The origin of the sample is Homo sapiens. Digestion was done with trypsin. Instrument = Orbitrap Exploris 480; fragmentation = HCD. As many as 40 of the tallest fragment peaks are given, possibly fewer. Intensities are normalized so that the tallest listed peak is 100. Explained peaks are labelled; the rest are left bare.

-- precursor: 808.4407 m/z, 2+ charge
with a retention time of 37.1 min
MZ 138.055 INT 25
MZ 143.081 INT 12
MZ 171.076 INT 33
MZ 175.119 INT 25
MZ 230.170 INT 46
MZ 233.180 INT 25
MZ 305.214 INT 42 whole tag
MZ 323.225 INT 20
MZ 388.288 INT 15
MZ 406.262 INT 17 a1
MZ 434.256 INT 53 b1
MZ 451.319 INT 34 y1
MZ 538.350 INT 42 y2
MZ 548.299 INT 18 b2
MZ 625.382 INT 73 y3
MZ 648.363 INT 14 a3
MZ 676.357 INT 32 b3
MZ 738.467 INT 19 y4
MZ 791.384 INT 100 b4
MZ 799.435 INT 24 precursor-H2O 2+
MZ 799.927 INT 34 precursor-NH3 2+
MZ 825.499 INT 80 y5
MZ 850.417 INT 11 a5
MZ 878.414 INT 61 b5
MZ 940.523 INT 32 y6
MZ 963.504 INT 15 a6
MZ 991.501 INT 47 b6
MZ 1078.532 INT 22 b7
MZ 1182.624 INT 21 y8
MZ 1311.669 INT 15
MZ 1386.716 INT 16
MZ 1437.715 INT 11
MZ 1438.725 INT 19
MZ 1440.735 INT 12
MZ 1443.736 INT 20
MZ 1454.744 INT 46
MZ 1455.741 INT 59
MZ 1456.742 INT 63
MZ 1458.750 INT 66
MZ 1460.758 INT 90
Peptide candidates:
1. [TMTpro]-ENQDSISSK[TMTpro]: 0.99
Molecular formula: C55[13C]14H116N14[15N]4O25; Explained intensity: 56%; Bonds covered: 8 of 8; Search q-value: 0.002; Protein match: Albumin (ALB, P02768); Location: 290-298; Organism: Homo sapiens